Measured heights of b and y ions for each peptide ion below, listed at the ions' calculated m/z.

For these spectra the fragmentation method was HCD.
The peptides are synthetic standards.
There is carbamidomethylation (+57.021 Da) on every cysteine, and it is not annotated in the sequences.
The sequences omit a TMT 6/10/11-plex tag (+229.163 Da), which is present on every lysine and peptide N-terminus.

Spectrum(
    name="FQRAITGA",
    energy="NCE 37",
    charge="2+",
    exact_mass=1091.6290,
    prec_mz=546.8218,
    mz=[248.124, 716.405, 147.076, 377.239, 366.721, 423.263, 473.787, 502.298, 505.297, 358.706, 588.346, 845.519, 661.398, 732.435],
    y=[999, 977, 772, 681, 636, 545, 545, 522, 500, 318, 204, 114, 91, 91],
    ann=["y3", "y7", "y2", "b1", "b4 2+", "b5 2+", "b6 2+", "b7 2+", "b2", "y7 2+", "y6", "b5", "b3", "b4"]
)

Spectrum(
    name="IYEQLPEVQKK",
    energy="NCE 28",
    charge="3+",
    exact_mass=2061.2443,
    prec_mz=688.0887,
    mz=[593.882, 860.506, 480.834, 343.254, 876.503, 763.419, 714.453, 635.360, 650.424, 376.276, 1186.756, 778.974, 506.318, 431.300, 843.995, 1102.598, 733.534, 367.270, 1201.667, 545.355, 1089.703],
    y=[999, 559, 450, 440, 340, 320, 250, 240, 180, 160, 160, 150, 140, 130, 130, 100, 80, 60, 30, 20, 20],
    ann=["y6 2+", "y10 2+", "y4 2+", "b1", "b5", "b4", "y8 2+", "b3", "y7 2+", "y1", "y6", "y9 2+", "b2", "y3 2+", "b10 2+", "b7", "y2", "y2 2+", "b8", "y5 2+", "y5"]
)

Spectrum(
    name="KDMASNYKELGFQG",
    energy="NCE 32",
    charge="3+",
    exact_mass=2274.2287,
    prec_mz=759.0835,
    mz=[351.731, 963.042, 877.989, 553.307, 452.770, 204.098, 417.251, 813.468, 934.531, 496.286, 1036.576, 702.455, 587.428, 521.272, 634.839, 1007.572, 294.218, 1170.636, 351.166, 904.533, 991.565, 1105.608, 1371.711, 833.496, 1268.671],
    y=[999, 350, 320, 250, 240, 220, 220, 210, 200, 160, 150, 120, 110, 90, 90, 80, 60, 60, 50, 50, 50, 40, 40, 30, 30],
    ann=["b2 2+", "b11 2+", "b9 2+", "b6 2+", "b4 2+", "y2", "b3 2+", "b8 2+", "b10 2+", "b5 2+", "b12 2+", "b2", "b1", "y5", "b7 2+", "y7", "b1 2+", "y8", "y3", "b4", "b5", "b6", "y10", "b3", "b7"]
)

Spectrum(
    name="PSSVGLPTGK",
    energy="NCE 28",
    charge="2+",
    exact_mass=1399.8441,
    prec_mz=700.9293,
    mz=[631.398, 770.461, 657.377, 801.503, 501.287, 600.355, 376.276, 433.297, 414.255, 744.482, 900.572, 987.604, 1074.636, 534.345, 968.561, 1025.583, 867.514],
    y=[999, 500, 450, 320, 260, 200, 140, 140, 110, 90, 90, 80, 60, 50, 30, 30, 10],
    ann=["y4", "b6", "b5", "y6", "b3", "b4", "y1", "y2", "b2", "y5", "y7", "y8", "y9", "y3", "b8", "b9", "b7"]
)

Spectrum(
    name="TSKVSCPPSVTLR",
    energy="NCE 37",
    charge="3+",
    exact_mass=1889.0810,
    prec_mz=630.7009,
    mz=[561.323, 175.119, 769.457, 701.892, 481.308, 672.404, 1016.519, 388.258, 780.443, 437.792, 751.426, 929.487, 801.950, 331.218, 736.926, 1115.588, 385.232, 609.849, 1121.639, 288.203, 575.351, 418.250, 389.251, 658.376, 336.706, 465.247, 488.319],
    y=[999, 689, 659, 450, 290, 260, 260, 250, 250, 190, 180, 180, 170, 130, 130, 120, 110, 110, 80, 70, 70, 50, 40, 30, 20, 20, 20],
    ann=["b6 2+", "y1", "y7", "b9 2+", "b5 2+", "y6", "y9", "b3 2+", "y12 2+", "b4 2+", "b10 2+", "y8", "b11 2+", "b1", "y11 2+", "y10", "y7 2+", "b7 2+", "b6", "y2", "y5", "b2", "y3", "b8 2+", "y6 2+", "y8 2+", "y4"]
)